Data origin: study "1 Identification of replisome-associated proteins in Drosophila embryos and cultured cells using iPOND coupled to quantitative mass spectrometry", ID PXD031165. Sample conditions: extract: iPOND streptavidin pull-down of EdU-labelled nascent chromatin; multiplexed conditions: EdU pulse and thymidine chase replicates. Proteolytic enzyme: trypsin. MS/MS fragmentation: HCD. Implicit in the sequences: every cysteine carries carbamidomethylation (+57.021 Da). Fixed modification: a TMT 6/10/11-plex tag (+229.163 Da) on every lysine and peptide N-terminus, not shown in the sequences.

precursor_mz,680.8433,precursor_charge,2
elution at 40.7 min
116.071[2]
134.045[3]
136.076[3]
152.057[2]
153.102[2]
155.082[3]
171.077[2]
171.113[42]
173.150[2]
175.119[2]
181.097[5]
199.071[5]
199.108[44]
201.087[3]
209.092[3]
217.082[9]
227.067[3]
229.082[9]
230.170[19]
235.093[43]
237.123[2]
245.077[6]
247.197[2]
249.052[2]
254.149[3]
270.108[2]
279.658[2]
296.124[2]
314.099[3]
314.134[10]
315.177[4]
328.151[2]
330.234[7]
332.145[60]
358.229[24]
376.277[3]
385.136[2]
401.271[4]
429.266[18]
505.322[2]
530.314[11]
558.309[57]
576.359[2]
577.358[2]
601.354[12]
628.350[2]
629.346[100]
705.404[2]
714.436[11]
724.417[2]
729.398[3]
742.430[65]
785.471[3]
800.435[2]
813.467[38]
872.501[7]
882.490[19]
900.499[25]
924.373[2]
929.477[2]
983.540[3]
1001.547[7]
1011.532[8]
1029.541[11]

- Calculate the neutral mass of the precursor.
  It is 1359.672 Da, since (m/z − 1.00728) × 2 gives that value.

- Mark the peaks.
  134.045 y1 +D, 235.093 y2 +T, 332.145 y3 +P, 358.229 b1 +Q, 429.266 b2 +A, 558.309 b3 +E, 629.346 b4 +A, 742.430 b5 +L, 813.467 b6 +A, 900.499 b7 +S, 1029.541 b8 +E, 217.082 y2-H2O, 314.134 y3-H2O, 724.417 b5-H2O, 882.490 b7-H2O, 1011.532 b8-H2O, 330.234 a1, 401.271 a2, 530.314 a3, 601.354 a4, 714.436 a5, 785.471 a6, 872.501 a7, 1001.547 a8, 171.113 internal-PT-CO, 181.097 internal-PT-H2O, 199.108 internal-PT, 201.087 internal-AE, 328.151 internal-EPT, 230.170 tag ion

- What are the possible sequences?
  {"QAEALASEPTD": "confident"}

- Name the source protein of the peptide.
  Recombination repair protein 1 (Rrp1, P27864), residues 10 to 20.